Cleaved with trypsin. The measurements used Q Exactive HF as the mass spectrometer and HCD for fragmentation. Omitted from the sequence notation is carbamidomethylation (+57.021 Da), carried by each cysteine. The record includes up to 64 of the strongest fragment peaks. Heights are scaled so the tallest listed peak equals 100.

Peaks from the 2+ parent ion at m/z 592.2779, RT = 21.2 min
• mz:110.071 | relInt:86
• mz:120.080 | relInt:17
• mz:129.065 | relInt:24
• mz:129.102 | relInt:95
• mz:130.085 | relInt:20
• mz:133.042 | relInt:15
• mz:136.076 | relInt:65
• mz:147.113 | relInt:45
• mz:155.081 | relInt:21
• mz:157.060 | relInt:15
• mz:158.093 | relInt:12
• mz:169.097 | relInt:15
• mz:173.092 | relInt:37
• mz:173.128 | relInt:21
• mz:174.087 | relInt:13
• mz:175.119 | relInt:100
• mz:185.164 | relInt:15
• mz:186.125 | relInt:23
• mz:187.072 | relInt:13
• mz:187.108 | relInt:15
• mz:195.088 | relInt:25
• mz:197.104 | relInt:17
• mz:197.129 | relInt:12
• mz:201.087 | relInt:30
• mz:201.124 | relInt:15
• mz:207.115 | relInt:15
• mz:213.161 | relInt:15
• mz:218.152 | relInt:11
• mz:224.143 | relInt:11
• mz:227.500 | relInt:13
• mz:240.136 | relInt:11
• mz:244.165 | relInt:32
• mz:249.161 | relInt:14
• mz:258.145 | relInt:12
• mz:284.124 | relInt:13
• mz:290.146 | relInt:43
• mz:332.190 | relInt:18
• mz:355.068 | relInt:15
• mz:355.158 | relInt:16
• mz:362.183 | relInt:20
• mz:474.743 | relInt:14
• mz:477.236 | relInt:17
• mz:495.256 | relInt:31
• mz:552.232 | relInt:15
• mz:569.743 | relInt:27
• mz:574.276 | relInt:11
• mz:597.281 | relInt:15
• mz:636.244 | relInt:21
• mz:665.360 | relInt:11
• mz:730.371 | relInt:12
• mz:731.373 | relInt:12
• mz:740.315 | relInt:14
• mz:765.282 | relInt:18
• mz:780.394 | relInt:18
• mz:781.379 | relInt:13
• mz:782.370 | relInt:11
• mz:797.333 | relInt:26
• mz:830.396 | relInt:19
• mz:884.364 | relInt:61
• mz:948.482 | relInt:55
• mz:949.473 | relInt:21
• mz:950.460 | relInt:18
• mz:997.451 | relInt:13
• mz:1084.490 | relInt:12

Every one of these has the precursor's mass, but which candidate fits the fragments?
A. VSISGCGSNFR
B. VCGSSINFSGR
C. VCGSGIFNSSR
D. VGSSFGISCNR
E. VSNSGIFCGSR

Best fit: A
How many b and y ions match? 7 for A, 3 for B, 4 for C, 2 for D and 4 for E.

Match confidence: secure
Fragment annotation: y1 +R = 175.119 | y6 = 740.315 | y7 +G = 797.333 | y8 +S = 884.364 | y9 +I = 997.451 | y10 +S = 1084.490 | b2 +VS = 187.108 | y1-NH3 = 158.093 | b2-H2O = 169.097 | immonium F = 120.080 | immonium C(cam) = 133.042